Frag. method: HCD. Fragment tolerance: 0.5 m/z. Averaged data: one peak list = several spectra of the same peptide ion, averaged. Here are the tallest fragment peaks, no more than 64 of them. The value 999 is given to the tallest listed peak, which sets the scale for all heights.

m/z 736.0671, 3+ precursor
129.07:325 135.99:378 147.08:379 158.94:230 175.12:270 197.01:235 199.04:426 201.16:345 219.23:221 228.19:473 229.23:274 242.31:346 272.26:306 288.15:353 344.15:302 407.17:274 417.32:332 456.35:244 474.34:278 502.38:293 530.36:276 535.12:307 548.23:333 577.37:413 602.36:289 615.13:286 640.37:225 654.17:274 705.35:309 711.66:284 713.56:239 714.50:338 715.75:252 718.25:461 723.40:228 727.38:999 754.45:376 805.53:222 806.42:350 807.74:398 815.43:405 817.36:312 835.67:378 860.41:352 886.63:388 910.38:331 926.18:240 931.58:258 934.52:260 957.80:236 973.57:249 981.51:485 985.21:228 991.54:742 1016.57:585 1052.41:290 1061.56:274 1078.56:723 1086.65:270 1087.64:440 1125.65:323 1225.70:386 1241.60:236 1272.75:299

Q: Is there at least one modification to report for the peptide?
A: No.

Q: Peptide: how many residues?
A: 20 residues long.

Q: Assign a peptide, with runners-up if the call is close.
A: VQLKPGTSVAFSGQFELLER (secure)

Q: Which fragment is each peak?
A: y1 = 175.12, b2 = 228.19, y3 = 417.32, y4 = 530.36, y6 = 806.42, y7 = 934.52, y8-H2O = 973.57, b10 = 981.51, y8 = 991.54, b19(2+) = 1016.57, y9-NH3 = 1061.56, y9 = 1078.56, y10 = 1225.70, b13 = 1272.75

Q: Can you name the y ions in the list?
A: y1, y3, y4, y6, y7, y8, y9 and y10.